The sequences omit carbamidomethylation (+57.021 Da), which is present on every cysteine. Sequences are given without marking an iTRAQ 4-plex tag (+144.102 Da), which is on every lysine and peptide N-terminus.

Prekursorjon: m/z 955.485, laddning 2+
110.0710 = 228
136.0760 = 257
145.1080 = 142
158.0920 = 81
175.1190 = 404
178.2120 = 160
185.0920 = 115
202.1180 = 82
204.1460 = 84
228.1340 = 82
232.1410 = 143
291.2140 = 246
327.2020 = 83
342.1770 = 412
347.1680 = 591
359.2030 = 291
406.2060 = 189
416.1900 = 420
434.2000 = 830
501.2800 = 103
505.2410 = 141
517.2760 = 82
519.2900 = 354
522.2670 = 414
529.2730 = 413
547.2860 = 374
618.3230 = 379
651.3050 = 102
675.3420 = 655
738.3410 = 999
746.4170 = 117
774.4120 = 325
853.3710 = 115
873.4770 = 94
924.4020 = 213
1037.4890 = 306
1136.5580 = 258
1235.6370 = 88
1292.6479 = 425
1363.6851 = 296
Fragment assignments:
y1 175.12
y3 359.20
y4 522.27
y5 651.31
y6 738.34
y7 853.37
y8 924.40
y9 1037.49
y10 1136.56
y11 1235.64
y12 1292.65
y13 1363.69
b1 232.14
b2 347.17
b3 434.20
b4 547.29
b5 618.32
b6 675.34
b7 774.41
b8 873.48
y1-NH3 158.09
y3-NH3 342.18
y4-NH3 505.24
b3-H2O 416.19
b4-H2O 529.27
a1 204.15
a3 406.21
a4 519.29
a7 746.42
internal-PS 185.09
internal-AGV 228.13
internal-AGVV 327.20
immonium Y 136.08
intact tag 145.11
Interpretation: SDSLAGVVIADSEYPSR
Reliability: 99%
Modified residues: only the fixed ones; Calculated monoisotopic mass: 1908.9551 Da; Bond coverage: 15 of 16; Neutral mass: 1908.955 Da

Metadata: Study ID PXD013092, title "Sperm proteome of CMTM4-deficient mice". Organism: Mus musculus. Sample conditions: material: sperm; itraq mix: Cmtm4 knockout and wild type. The digestion used trypsin. Acquired on Q Exactive.